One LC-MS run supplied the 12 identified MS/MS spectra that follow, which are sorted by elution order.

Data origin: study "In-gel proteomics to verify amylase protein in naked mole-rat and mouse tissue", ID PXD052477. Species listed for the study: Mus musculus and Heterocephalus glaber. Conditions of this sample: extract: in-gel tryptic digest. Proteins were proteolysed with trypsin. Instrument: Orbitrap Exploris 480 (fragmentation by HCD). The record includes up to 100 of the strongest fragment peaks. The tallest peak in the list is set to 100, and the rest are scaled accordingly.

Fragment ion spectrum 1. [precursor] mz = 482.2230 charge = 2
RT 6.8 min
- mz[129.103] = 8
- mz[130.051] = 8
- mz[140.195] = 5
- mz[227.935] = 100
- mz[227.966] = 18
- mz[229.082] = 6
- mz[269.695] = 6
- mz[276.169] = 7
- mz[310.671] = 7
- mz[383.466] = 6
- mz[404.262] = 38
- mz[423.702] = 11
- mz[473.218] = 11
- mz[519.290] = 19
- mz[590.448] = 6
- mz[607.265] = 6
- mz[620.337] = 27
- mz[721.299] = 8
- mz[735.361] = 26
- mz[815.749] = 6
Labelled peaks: 404.262 y3 +TRK, 519.290 y4 +D, 620.337 y5 +T, 310.671 y5^2, 735.361 y6 +D, 229.082 b2 +[+42.0106]-GE, 129.103 y1-H2O, 423.702 y7-H2O^2, 473.218 parent-H2O^2
Likeliest peptide: [+42.0106]-GEDTDTRK [99%]

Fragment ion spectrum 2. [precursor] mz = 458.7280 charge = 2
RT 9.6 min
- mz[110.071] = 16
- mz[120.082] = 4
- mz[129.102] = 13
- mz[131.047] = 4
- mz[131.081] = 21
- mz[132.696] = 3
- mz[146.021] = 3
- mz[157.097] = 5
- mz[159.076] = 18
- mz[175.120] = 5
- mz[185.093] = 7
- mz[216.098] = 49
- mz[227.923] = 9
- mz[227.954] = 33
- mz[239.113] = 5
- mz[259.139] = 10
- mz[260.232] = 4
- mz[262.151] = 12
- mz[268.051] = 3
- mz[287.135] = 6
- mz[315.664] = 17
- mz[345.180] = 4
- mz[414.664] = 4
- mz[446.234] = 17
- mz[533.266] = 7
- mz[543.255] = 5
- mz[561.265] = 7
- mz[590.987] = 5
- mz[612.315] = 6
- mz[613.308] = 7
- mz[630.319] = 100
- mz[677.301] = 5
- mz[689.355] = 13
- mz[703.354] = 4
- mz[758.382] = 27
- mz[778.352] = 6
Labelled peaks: 175.120 y1 +R, 262.151 y2 +S, 446.234 y4 +PS, 533.266 y5 +S, 630.319 y6 +P, 315.664 y6^2, 758.382 y8 +GA, 159.076 b2 +SA, 216.098 b3 +G, 287.135 b4 +A, 612.315 y6-H2O, 131.081 a2, 259.139 a4, 157.097 internal PS-CO, 185.093 internal PS
Likeliest peptide: SAGAPSPSSR [99%]

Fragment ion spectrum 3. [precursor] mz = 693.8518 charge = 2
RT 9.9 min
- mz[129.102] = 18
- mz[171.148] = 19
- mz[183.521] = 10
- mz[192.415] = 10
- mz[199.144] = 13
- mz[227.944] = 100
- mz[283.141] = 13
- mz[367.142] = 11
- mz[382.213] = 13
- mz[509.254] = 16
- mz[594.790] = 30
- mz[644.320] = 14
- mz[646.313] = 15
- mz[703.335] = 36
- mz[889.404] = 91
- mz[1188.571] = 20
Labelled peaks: 646.313 y6, 703.335 y7 +G, 889.404 y9 +GE, 509.254 y10^2 +K, 1188.571 y12 +NG, 594.790 y12^2, 644.320 y13^2 +V, 199.144 b2 +VV, 171.148 a2
Likeliest peptide: VVNGKGEGPASTDR [90%]

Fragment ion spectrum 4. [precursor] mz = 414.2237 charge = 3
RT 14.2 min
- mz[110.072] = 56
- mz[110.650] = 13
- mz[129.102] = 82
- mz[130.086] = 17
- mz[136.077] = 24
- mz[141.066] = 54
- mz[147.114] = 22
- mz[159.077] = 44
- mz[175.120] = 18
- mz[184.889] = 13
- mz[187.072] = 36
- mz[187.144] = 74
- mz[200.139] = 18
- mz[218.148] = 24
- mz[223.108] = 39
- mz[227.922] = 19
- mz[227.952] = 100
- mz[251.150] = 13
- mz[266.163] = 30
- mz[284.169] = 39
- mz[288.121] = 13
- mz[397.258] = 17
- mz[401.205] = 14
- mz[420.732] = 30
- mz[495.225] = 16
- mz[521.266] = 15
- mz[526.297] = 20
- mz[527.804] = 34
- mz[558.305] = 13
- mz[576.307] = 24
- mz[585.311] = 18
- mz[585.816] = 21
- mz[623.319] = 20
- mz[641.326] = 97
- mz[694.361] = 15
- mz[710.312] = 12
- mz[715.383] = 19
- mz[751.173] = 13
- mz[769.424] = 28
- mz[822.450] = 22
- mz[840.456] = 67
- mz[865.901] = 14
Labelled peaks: 147.114 y1 +K, 284.169 y2 +H, 397.258 y3 +I, 526.297 y4 +E, 641.326 y5 +D, 769.424 y6 +K, 840.456 y7 +A, 420.732 y7^2, 585.311 y10^2 +LES, 401.205 b4, 129.102 y1-H2O, 130.086 y1-NH3, 266.163 y2-H2O, 623.319 y5-H2O, 822.450 y7-H2O, 576.307 y10-H2O^2, 288.121 internal ESA, 110.072 imm. H, 585.816 y10^2 iso1
Likeliest peptide: ALESAKDEIHK [99%]

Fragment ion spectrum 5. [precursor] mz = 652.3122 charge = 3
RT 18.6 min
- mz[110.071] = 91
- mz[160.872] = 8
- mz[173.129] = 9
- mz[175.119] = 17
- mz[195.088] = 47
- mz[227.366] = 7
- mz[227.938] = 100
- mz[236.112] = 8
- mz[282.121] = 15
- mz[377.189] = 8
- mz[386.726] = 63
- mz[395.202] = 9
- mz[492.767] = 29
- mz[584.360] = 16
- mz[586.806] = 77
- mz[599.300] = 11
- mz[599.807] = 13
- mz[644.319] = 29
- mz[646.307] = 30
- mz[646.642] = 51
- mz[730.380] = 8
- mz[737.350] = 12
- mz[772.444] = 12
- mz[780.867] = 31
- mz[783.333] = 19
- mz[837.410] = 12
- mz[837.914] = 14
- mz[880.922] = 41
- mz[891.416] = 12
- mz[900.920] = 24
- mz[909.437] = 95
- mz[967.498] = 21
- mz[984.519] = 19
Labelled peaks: 175.119 y1 +R, 584.360 y5, 772.444 y7 +TS, 386.726 y7^2, 984.519 y9 +PD, 492.767 y9^2, 586.806 y11^2 +ST, 644.319 y12^2 +D, 737.350 y14^2 +AD, 780.867 y15^2 +S, 837.410 y16^2 +L, 880.922 y17^2 +S, 909.437 y18^2 +G, 195.088 b2 +HG, 282.121 b3 +S, 395.202 b4 +L, 783.333 b8, 967.498 y9-NH3, 900.920 y18-NH3^2, 646.307 parent-H2O^3, 646.642 parent-NH3^3, 110.071 imm. H, 837.914 y16^2 iso1
Likeliest peptide: HGSLSADDSTPDTSPGVRR [99%]

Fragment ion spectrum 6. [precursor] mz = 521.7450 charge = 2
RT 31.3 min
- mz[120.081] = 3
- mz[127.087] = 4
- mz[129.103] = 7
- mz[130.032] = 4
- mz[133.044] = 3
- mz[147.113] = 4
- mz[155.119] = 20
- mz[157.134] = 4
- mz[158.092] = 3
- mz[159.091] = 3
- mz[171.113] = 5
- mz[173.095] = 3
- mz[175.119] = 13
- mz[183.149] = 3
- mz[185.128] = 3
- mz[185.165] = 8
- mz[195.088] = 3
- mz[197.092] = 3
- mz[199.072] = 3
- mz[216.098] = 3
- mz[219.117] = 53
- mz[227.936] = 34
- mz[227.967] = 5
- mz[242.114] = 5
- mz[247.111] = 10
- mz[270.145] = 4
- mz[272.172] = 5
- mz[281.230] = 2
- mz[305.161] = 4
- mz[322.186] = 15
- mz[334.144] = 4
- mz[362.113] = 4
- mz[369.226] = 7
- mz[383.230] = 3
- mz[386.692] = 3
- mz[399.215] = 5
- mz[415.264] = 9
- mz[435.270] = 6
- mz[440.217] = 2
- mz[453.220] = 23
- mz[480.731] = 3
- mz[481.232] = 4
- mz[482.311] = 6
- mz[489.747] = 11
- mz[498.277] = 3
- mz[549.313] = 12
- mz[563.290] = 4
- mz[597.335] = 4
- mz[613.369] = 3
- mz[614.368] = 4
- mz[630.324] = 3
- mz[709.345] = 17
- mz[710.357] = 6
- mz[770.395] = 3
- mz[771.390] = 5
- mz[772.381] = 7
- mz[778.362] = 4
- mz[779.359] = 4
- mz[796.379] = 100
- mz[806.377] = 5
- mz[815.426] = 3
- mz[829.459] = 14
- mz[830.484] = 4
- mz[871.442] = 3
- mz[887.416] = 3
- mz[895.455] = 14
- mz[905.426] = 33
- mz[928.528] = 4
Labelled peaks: 175.119 y1 +R, 322.186 y2 +F, 435.270 y3 +I, 549.313 y4 +N, 709.345 y5 +C[+57.0215], 796.379 y6 +S, 895.455 y7 +V, 247.111 b2 +M[+15.9949]V, 334.144 b3 +S, 158.092 y1-NH3, 305.161 y2-NH3, 778.362 y6-H2O, 779.359 y6-NH3, 270.145 b3-CH4SO, 219.117 a2, 489.747 parent-CH4SO^2, 362.113 internal SC[+57.0215]N, 120.081 imm. F, 133.044 imm. C(cam)
Likeliest peptide: M[+15.9949]VSC[+57.0215]NIFR [99%]

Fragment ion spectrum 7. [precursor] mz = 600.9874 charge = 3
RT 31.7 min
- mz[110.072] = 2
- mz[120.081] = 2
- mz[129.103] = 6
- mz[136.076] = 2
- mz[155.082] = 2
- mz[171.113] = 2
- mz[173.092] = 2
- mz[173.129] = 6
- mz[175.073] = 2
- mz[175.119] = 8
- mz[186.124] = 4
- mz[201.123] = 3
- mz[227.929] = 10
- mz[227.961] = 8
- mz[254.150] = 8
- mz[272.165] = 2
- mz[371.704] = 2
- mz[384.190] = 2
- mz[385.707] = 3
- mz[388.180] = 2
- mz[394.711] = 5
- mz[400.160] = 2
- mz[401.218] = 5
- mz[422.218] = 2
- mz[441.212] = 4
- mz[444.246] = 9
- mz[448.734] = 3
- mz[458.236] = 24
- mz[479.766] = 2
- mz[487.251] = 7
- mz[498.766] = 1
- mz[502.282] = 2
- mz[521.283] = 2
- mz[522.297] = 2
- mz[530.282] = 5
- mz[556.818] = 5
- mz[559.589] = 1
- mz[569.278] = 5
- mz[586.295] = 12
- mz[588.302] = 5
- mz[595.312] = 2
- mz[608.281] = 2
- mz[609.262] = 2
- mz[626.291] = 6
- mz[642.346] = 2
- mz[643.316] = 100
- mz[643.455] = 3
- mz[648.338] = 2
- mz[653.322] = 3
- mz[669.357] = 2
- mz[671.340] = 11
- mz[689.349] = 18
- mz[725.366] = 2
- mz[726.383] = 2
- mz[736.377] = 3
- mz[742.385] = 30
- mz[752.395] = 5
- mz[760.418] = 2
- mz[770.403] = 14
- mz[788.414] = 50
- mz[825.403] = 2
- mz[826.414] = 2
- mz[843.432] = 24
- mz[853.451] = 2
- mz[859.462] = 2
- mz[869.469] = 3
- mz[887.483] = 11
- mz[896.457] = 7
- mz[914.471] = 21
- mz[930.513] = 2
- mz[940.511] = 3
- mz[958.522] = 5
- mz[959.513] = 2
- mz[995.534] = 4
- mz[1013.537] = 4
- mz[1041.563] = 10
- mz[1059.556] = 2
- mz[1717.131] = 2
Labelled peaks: 175.119 y1 +R, 401.218 y3 +PE, 458.236 y4 +G, 586.295 y5 +Q, 643.316 y6 +G, 742.385 y7 +V, 843.432 y8 +T, 422.218 y8^2, 914.471 y9 +A, 1013.537 y10 +V, 388.180 b4, 487.251 b5 +V, 588.302 b6 +T, 689.349 b7 +T, 788.414 b8 +V, 394.711 b8^2, 887.483 b9 +V, 444.246 b9^2, 958.522 b10 +A, 479.766 b10^2, 530.282 b11^2 +T, 384.190 y3-NH3, 441.212 y4-NH3, 626.291 y6-NH3, 826.414 y8-NH3, 896.457 y9-H2O, 448.734 y9-H2O^2, 995.534 y10-H2O, 671.340 b7-H2O, 770.403 b8-H2O, 385.707 b8-H2O^2, 869.469 b9-H2O, 940.511 b10-H2O, 1041.563 b11-H2O, 521.283 b11-H2O^2, 175.073 a2, 760.418 a8, 595.312 parent-NH3^3, 155.082 internal GP, 171.113 internal VA, 173.092 internal AT, 173.129 internal VT-CO, 186.124 internal GK, 201.123 internal VT
Likeliest peptide: DSGKVTTVVATVGQGPER [99%]

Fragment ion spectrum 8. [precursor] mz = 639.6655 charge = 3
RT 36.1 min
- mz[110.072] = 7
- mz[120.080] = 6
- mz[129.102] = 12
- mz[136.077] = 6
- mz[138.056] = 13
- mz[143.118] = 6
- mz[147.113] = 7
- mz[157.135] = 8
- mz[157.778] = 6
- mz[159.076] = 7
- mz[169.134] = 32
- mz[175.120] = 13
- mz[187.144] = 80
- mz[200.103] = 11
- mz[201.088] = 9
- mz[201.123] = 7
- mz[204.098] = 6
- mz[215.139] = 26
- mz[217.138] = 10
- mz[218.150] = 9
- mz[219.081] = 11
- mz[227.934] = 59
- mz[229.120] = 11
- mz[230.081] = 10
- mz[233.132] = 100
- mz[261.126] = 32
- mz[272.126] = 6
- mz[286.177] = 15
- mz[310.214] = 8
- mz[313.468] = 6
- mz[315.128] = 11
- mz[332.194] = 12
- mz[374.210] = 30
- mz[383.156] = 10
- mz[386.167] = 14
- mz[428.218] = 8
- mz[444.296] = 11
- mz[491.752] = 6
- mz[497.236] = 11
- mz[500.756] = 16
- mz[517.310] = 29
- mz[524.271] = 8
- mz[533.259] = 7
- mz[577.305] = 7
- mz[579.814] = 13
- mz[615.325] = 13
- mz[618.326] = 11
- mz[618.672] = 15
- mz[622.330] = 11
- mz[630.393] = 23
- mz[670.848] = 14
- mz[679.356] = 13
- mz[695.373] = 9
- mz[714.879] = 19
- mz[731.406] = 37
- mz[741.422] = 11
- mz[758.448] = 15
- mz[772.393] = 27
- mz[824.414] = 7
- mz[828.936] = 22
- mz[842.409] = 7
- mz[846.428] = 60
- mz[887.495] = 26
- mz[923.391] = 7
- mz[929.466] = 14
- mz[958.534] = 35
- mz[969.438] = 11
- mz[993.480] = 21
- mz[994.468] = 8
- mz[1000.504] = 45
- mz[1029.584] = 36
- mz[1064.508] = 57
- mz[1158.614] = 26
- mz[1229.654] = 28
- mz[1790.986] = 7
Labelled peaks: 147.113 y1 +K, 218.150 y2 +A, 332.194 y3 +N, 517.310 y5 +GK, 630.393 y6 +L, 758.448 y7 +Q, 887.495 y8 +E, 958.534 y9 +A, 1029.584 y10 +A, 1158.614 y11 +E, 579.814 y11^2, 1229.654 y12 +A, 615.325 y12^2, 679.356 y13^2 +Q, 714.879 y14^2 +A, 772.393 y15^2 +D, 828.936 y16^2 +I, 261.126 b2 +M[+15.9949]L, 374.210 b3 +I, 129.102 y1-H2O, 201.123 y2-NH3, 741.422 y7-NH3, 670.848 y13-NH3^2, 310.214 b3-CH4SO, 695.373 b7-CH4SO, 824.414 b8-CH4SO, 233.132 a2, 272.126 internal AEA, 315.128 internal DAQ, 386.167 internal DAQA, 428.218 internal IDAQ
Likeliest peptide: M[+15.9949]LIDAQAEAAEQLGKNAK [99%]

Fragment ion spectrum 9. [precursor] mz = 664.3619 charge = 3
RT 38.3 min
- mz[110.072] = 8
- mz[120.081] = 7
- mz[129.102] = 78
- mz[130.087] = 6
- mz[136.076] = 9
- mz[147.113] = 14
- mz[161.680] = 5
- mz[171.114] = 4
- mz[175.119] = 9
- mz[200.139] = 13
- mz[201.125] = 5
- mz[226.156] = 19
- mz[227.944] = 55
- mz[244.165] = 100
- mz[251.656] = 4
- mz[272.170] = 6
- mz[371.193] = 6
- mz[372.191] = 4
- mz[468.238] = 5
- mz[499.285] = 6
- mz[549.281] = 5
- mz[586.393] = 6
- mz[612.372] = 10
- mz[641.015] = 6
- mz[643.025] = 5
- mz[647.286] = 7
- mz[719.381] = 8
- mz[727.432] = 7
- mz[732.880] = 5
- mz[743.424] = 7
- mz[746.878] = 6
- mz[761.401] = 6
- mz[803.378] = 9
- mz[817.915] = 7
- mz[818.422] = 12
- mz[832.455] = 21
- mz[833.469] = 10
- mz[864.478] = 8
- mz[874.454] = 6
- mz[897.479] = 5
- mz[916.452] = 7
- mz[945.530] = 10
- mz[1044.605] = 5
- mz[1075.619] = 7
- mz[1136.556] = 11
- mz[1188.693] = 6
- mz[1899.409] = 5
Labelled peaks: 147.113 y1 +K, 244.165 y2 +P, 727.432 y7, 1075.619 y10 +GYK, 1188.693 y11 +L, 200.139 b2 +AK, 803.378 b7, 916.452 b8 +L, 1136.556 b10 +GY, 746.878 b13^2 +KDL, 817.915 b15^2 +AA, 874.454 b16^2 +I, 129.102 y1-H2O, 130.087 y1-NH3, 226.156 y2-H2O, 643.025 parent-CH4SO^3, 371.193 internal DLAA, 136.076 imm. Y, 818.422 b15^2 iso1
Likeliest peptide: AKM[+15.9949]DNQVLGYKDLAAIPK [99%]

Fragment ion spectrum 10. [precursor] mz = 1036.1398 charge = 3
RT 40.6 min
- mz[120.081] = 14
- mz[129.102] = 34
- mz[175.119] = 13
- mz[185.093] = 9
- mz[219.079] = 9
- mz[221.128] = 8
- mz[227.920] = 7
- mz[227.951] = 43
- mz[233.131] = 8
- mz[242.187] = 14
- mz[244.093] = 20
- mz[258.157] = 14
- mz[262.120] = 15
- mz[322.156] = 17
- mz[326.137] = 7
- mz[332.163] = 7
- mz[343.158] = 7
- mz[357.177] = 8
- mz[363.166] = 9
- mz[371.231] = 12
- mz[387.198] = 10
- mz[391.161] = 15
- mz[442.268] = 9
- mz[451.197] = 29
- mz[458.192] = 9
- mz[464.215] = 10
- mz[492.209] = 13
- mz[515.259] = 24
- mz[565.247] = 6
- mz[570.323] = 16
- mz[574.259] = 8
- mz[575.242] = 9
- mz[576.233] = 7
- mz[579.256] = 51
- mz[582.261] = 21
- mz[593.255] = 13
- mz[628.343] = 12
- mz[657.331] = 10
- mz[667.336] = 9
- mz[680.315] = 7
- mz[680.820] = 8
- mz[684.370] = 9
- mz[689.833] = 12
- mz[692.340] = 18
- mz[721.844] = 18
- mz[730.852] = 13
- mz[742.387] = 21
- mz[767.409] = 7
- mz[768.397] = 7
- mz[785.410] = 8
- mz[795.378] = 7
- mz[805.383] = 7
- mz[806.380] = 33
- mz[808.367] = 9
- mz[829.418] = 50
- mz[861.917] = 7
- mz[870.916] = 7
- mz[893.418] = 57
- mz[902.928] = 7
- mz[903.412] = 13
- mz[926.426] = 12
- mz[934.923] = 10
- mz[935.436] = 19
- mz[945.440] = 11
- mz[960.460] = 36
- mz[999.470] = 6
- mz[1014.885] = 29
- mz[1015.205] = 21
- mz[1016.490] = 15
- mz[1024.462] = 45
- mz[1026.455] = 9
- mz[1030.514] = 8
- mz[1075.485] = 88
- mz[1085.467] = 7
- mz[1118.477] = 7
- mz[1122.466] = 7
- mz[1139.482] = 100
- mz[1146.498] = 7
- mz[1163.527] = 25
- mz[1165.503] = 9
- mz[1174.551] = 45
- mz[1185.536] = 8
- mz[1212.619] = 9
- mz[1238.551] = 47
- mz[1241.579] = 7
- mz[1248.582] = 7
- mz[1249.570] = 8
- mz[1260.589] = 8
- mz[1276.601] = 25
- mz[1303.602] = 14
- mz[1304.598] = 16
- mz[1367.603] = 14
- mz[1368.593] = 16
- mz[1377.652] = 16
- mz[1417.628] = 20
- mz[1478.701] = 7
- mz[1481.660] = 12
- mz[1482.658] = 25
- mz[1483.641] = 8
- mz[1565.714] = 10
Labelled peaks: 175.119 y1 +R, 322.156 y2 +M[+15.9949], 451.197 y3 +E, 579.256 y4 +Q, 692.340 y5 +I, 806.380 y6 +N, 893.418 y7 +S, 1024.462 y8 +M, 1139.482 y9 +D, 1238.551 y10 +V, 1367.603 y11 +E, 1481.660 y12 +N, 1368.593 y23^2, 242.187 b2 +LK, 371.231 b3 +E, 442.268 b4 +A, 570.323 b5 +Q, 684.370 b6 +N, 785.410 b7 +T, 945.440 b8 +C[+57.0215], 1016.490 b9 +A, 1163.527 b10 +M[+15.9949], 582.261 b10^2, 1276.601 b11 +L, 1377.652 b12 +T, 1478.701 b13 +T, 934.923 b16^2 +FNE, 258.157 y2-CH4SO, 387.198 y3-CH4SO, 515.259 y4-CH4SO, 628.343 y5-CH4SO, 742.387 y6-CH4SO, 829.418 y7-CH4SO, 960.460 y8-CH4SO, 1075.485 y9-CH4SO, 1122.466 y9-NH3, 1174.551 y10-CH4SO, 1303.602 y11-CH4SO, 667.336 b6-NH3, 767.409 b7-H2O, 768.397 b7-NH3, 464.215 b8-H2O^2, 999.470 b9-NH3, 1146.498 b10-NH3, 680.315 b12-H2O^2, 680.820 b12-NH3^2, 730.852 b13-H2O^2, 926.426 b16-NH3^2, 219.079 internal AM[+15.9949], 244.093 internal NE, 262.120 internal FN, 332.163 internal AM[+15.9949]L, 363.166 internal TFN, 391.161 internal FNE, 458.192 internal NEVD, 492.209 internal TFNE, 120.081 imm. F, 1304.598 y11-CH4SO iso1
Likeliest peptide: LKEAQNTC[+57.0215]AM[+15.9949]LTTFNEVDMSNIQEM[+15.9949]R [99%]

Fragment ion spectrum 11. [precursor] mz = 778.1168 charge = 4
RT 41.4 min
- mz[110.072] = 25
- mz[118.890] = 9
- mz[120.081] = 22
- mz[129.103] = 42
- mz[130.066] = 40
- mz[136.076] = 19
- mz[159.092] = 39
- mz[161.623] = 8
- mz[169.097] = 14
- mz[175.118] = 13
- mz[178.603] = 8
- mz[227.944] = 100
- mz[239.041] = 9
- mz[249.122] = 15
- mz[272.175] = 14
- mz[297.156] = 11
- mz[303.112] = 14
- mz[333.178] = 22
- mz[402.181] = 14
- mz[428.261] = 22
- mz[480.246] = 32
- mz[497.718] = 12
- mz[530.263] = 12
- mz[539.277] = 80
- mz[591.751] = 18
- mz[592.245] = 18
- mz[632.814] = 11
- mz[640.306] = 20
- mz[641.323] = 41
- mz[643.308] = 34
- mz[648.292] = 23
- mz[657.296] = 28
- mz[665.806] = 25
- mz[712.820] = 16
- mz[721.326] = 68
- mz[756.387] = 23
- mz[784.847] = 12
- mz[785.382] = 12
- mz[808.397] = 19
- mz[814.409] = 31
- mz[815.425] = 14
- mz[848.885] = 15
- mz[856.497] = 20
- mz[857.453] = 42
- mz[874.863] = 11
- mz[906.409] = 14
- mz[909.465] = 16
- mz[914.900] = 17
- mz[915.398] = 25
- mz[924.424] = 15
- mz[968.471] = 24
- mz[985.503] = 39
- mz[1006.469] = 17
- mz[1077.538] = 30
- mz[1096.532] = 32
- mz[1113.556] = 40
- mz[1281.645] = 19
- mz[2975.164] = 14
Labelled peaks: 333.178 y3 +GEK, 480.246 y4 +F, 643.308 y5 +Y, 756.387 y6 +L, 857.453 y7 +T, 985.503 y8 +Q, 1113.556 y9 +Q, 1281.645 y11 +PA, 641.323 y11^2, 657.296 b11^2, 721.326 b12^2 +Q, 914.900 b15^2 +WSN, 129.103 y1-H2O, 130.066 y2-NH3^2, 968.471 y8-NH3, 1096.532 y9-NH3, 632.814 y11-NH3^2, 591.751 b10-H2O^2, 592.245 b10-NH3^2, 648.292 b11-H2O^2, 712.820 b12-NH3^2, 848.885 b14-H2O^2, 169.097 internal PA, 297.156 internal PAQ, 402.181 internal QWS, 110.072 imm. H, 120.081 imm. F, 136.076 imm. Y, 159.092 imm. W, 915.398 b15^2 iso1
Likeliest peptide: C[+57.0215]QVKDHEESSLQWSNPAQQTLYFGEK [90%]

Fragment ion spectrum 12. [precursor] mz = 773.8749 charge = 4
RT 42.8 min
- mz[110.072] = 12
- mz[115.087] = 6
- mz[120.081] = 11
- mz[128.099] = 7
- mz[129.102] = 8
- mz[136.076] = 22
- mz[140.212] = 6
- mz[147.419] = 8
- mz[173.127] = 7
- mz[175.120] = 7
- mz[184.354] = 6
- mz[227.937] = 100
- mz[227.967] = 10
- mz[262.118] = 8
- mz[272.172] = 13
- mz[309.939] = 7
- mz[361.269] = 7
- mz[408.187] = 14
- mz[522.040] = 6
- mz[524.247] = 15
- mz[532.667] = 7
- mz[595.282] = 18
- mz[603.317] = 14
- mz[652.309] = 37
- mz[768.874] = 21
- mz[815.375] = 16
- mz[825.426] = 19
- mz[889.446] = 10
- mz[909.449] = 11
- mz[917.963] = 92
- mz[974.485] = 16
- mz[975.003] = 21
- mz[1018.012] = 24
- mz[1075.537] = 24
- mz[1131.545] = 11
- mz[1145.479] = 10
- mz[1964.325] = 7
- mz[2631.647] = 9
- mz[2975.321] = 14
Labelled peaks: 175.120 y1 +R, 603.317 y10^2, 768.874 y13^2 +ESD, 825.426 y14^2 +L, 889.446 y15^2 +Q, 917.963 y16^2 +G, 974.485 y17^2 +I, 1018.012 y18^2 +S, 1075.537 y19^2 +D, 524.247 b5, 595.282 b6 +A, 652.309 b7 +G, 815.375 b8 +Y, 408.187 b8^2, 1145.479 b11 +QDS, 909.449 y16-NH3^2, 110.072 imm. H, 136.076 imm. Y
Likeliest peptide: HSAEVAGYQDSIGQLESDLRNTKSEMAR [90%]